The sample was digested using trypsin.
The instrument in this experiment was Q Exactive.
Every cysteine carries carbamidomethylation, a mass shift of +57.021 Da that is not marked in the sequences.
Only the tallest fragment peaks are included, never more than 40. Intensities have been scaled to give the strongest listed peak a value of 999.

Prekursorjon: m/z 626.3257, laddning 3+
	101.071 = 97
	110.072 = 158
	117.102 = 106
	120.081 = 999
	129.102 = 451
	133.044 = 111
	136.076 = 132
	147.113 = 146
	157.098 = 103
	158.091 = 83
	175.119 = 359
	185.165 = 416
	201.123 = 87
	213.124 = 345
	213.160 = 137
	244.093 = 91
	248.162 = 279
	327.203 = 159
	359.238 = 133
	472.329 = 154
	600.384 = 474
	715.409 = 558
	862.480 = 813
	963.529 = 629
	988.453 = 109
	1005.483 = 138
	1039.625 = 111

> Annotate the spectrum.
175.119	y1 +R
359.238	y3 +AL
472.329	y4 +L
600.384	y5 +Q
715.409	y6 +D
862.480	y7 +F
963.529	y8 +T
213.160	b2 +IV
327.203	b3 +N
158.091	y1-NH3
185.165	a2
244.093	int. DQ
101.071	imm Q
120.081	imm F
133.044	imm C(cam)

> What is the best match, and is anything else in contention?
IVNAGGECLTFDQLALR
Certainty: secure, 99%
Alternative assignments: nothing close